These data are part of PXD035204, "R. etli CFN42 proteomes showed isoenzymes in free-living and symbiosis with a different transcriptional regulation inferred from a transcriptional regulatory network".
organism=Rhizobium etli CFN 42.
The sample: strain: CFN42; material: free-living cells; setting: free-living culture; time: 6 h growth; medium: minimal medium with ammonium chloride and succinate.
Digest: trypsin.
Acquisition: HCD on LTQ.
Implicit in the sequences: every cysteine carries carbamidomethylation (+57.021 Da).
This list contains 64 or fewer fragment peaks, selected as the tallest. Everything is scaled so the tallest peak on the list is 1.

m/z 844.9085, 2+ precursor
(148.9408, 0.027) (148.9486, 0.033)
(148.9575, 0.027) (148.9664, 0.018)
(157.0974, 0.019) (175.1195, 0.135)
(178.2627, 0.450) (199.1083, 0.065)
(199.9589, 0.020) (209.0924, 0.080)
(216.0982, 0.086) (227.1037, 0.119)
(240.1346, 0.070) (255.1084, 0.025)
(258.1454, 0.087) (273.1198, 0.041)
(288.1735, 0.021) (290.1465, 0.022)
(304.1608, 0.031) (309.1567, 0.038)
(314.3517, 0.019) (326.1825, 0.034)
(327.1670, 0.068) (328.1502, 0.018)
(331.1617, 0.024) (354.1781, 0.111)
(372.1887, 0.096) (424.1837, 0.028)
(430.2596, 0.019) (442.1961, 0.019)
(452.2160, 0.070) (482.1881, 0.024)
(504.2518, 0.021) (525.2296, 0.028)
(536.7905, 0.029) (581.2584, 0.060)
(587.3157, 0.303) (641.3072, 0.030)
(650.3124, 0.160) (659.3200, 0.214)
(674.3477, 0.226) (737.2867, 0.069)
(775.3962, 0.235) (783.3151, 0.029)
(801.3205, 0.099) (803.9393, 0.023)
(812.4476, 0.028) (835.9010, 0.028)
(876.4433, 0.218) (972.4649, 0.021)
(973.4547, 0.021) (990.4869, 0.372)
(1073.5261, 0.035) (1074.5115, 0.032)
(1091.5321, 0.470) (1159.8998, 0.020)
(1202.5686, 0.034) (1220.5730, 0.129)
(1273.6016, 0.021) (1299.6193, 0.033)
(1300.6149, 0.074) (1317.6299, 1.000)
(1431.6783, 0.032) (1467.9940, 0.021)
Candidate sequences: {"VGTNPETNTTSPSVER": "99%"}
PTMs: none; Formula: C68H113N21O29; Bonds covered: 12 of 15; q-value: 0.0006; From protein: Transport secretion system IV, VirB9 protein (RHE_PD00151, Q8KIN3); Position in protein: 260-275; Taxon: Rhizobium etli
Annotated peaks:
157.0974  b2
175.1195  y1
199.1083  int. PE-28
209.0924  int. PE-18
216.0982  int. TN
227.1037  int. PE
240.1346  b3-18
255.1084  int. GTN-18
258.1454  b3
273.1198  int. GTN
304.1608  y2
328.1502  int. PET
354.1781  b4-18
372.1887  b4
442.1961  int. TNPE
452.2160  b5-17
581.2584  b6-17
587.3157  y5
650.3124  y12-18^2
659.3200  y12^2
674.3477  y6
775.3962  y7
835.9010  parent-18^2
876.4433  y8
973.4547  y9-17
990.4869  y9
1073.5261  y10-18
1074.5115  y10-17
1091.5321  y10
1202.5686  y11-18
1220.5730  y11
1299.6193  y12-18
1300.6149  y12-17
1317.6299  y12
1431.6783  y13